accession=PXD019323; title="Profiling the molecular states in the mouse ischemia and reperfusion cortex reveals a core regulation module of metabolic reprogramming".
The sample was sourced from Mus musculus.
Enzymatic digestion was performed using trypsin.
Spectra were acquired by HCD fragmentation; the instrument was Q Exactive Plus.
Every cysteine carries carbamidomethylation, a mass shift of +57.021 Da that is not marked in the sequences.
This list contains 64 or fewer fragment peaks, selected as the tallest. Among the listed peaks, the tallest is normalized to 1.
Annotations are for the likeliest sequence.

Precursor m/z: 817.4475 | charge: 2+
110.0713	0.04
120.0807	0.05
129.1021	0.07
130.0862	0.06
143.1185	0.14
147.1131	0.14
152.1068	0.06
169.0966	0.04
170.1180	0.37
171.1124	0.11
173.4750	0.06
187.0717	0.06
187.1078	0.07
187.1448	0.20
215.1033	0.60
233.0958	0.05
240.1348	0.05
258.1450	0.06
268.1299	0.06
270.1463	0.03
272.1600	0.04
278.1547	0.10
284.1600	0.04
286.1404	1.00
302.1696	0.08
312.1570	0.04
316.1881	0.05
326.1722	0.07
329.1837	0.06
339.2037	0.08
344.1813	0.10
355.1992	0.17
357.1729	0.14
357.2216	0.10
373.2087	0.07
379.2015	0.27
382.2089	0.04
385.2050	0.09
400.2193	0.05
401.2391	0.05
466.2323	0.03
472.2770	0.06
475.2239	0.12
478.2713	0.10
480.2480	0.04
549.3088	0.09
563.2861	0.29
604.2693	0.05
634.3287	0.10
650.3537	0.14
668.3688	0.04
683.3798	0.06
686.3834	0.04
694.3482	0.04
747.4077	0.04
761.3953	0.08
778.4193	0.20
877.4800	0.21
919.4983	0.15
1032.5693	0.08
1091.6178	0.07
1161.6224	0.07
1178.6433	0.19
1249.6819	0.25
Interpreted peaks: y1 at 147.1131; y2 at 278.1547; y3 at 379.2015; y4 at 478.2713; y5 at 549.3088; y6 at 650.3537; y7 at 778.4193; y8 at 877.4800; y9 at 1091.6178; y10 at 1178.6433; y11 at 1249.6819; b2 at 215.1033; b3 at 286.1404; b4 at 385.2050; y1-H2O at 129.1021; y1-NH3 at 130.0862; y7-NH3 at 761.3953; y10-NH3 at 1161.6224; b3-H2O at 268.1299; a2 at 187.1078; a3 at 258.1450; internal AV-CO at 143.1185; internal AV at 171.1124; internal DA at 187.0717; internal TM at 233.0958; internal TAV at 272.1600; internal SK[hydroxyisobutyryl]-H2O at 284.1600; internal SK[hydroxyisobutyryl] at 302.1696; internal VQT at 329.1837; internal ASK[hydroxyisobutyryl]-H2O at 355.1992; internal ASK[hydroxyisobutyryl] at 373.2087; internal VQTA at 400.2193; internal SK[hydroxyisobutyryl]V at 401.2391; internal VASK[hydroxyisobutyryl] at 472.2770
Peptide candidates: {"VDAVASK[hydroxyisobutyryl]VQTAVTMK": 0.90}
PTMs: hydroxyisobutyrylation on K7
Formula: C70H124N18O24S
Monoisotopic mass: 1632.8757 Da
Explained intensity: 65%
Bonds covered: 13 of 14
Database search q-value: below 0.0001
From protein: Charged multivesicular body protein 1a (Chmp1a, Q921W0)
Protein positions: 69-83
Residues whose order the peaks leave open: V1-D2